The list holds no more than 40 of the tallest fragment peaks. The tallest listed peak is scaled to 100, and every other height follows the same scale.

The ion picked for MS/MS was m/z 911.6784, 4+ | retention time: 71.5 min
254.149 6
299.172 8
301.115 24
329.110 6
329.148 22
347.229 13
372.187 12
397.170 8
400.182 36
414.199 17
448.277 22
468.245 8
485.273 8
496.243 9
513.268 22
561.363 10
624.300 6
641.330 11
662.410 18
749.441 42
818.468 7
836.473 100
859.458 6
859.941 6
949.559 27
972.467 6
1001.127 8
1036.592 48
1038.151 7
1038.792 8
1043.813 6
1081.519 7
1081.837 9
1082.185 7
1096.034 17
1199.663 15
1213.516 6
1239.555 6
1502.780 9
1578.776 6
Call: VDNALQSGNSQESVTEQDSKDSTYSLSSTLTLSK plus an aluminium ion in place of three protons (+23.958 Da), site not determined (40%); alternatively another sequence or form (60%)
Neutral mass: 3642.684 Da
Annotated peaks: internal NAL = 299.172 | internal DNA = 301.115 | b3 = 329.148 | y3 = 347.229 | a4 = 372.187 | b4 = 400.182 | internal DNAL = 414.199 | y4 = 448.277 | a5 = 485.273 | b5-17 = 496.243 | b5 = 513.268 | y5 = 561.363 | b6-17 = 624.300 | b6 = 641.330 | y6 = 662.410 | y7 = 749.441 | y8-18 = 818.468 | y8 = 836.473 | y16^2 = 859.458 | y9 = 949.559 | y18-17^2 = 972.467 | y10 = 1036.592 | y30^3 = 1082.185 | y20^2 = 1096.034 | y11 = 1199.663 | y14 = 1502.780

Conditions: The biological source of the sample is Homo sapiens. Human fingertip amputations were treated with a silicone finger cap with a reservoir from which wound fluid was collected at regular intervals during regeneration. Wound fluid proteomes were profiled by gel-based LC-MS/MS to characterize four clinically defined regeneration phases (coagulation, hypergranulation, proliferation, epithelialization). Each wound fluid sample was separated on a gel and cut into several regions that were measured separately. Experimental condition: material: wound fluid; clinical group: fingertip amputation wound; treatment: silicone finger cap. The protein sample was treated with trypsin for digestion. Mass spectrometer: Q Exactive HF.